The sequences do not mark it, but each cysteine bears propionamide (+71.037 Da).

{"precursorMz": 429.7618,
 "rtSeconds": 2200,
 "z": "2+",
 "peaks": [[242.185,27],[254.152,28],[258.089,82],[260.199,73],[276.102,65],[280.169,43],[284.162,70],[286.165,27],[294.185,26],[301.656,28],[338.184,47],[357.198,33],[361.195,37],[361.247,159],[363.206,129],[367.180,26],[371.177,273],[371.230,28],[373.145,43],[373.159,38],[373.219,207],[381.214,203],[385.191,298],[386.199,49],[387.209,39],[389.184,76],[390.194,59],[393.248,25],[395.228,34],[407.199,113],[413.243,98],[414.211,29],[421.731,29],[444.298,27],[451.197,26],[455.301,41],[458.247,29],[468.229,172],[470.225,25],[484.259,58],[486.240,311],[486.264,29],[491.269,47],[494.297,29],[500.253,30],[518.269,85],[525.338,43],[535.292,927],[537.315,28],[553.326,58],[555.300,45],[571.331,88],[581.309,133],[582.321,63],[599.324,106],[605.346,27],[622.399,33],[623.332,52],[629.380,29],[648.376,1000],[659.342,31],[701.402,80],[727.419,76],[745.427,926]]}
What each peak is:
mz,ion
242.185,y2-H2O
258.089,int CT-H2O
260.199,y2
276.102,int CT
361.247,y3
371.177,int ICT-H2O
373.219,y6^2
385.191,int PIC
389.184,int ICT
486.240,int PICT
518.269,y4-NH3
535.292,y4
571.331,a5
581.309,b5-H2O
599.324,b5
648.376,y5
727.419,y6-H2O
745.427,y6
Leading candidate: IPICTLK [very strong, 99%]
Modifications: only the fixed ones; Molecular formula: C39H71N9O10S; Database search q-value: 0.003; Organism: Homo sapiens

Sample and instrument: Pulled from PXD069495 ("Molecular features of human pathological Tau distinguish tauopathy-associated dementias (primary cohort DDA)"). This one is from Homo sapiens. Recorded for this sample: material: cerebral cortex; clinical group: Alzheimer disease; extract: sarkosyl-insoluble fraction. Protease for the digest: trypsin. Acquisition was done on timsTOF Pro.